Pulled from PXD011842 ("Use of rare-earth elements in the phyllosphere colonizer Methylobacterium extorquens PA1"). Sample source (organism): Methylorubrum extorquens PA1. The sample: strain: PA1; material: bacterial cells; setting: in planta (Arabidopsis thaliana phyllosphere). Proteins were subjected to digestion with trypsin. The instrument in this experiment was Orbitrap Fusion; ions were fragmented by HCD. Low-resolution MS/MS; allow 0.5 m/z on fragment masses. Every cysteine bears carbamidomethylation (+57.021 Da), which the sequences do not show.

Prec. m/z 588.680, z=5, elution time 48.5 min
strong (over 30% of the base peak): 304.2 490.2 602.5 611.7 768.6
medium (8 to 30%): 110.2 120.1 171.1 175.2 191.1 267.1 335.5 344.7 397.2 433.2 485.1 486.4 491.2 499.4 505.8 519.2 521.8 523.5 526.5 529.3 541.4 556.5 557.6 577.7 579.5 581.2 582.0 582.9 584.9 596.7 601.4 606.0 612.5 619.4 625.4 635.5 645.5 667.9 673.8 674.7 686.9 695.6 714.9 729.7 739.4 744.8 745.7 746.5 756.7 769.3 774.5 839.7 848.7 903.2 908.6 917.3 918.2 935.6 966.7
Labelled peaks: 175.2 (y1); 304.2 (y2); 433.2 (y3); 490.2 (y4); 619.4 (y5); 485.1 (b4); 499.4 (b8 2+); 848.7 (b14 2+); 611.7 (b15 3+); 966.7 (b16 2+); 191.1 (a2); 120.1 (Imm-F); 491.2 (y4 isotope)
Peptide: AFEHVFEHLDRLNSHVSTGGSEGEER
Match confidence: 90%
Backbone bonds with an ion: 10 of 25
Source protein: Uncharacterized protein (BK022_04905, A0A1S1PA94)
Protein's organism: Methylorubrum extorquens